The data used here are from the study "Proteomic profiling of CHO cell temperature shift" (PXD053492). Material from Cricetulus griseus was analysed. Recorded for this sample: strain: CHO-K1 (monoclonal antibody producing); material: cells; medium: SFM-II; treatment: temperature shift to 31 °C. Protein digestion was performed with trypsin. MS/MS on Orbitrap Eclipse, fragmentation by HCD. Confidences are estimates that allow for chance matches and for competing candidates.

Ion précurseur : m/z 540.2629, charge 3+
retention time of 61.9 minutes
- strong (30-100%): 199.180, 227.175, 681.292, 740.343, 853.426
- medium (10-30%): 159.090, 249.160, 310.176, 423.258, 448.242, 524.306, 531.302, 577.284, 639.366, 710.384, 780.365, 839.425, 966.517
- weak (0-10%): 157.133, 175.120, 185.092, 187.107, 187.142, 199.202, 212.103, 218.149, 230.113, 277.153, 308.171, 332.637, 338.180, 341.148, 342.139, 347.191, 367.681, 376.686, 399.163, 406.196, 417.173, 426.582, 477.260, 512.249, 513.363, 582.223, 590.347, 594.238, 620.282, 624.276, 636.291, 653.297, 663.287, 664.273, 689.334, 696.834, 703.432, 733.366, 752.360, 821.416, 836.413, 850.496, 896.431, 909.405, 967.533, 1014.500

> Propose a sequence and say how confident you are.
VAHSNDGVEWTIYK - very high

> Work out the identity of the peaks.
310.18	y2
423.26	y3
524.31	y4
710.38	y5
839.43	y6
308.17	b3
624.28	b6
681.29	b7
341.15	b7^2+
780.37	b8
909.41	b9
821.42	y6-18
663.29	b7-18
664.27	b7-17
332.64	b7-17^2+
653.30	a7
752.36	a8
399.16	internal EWT-18
417.17	internal EWT
159.09	imm. W
Likely interfering peptide: LLIYETEAK (2+), giving y2 218.15, b2 227.18, y3 347.19, y4 448.24, y5 577.28, y6 740.34, y7 853.43, y8 966.52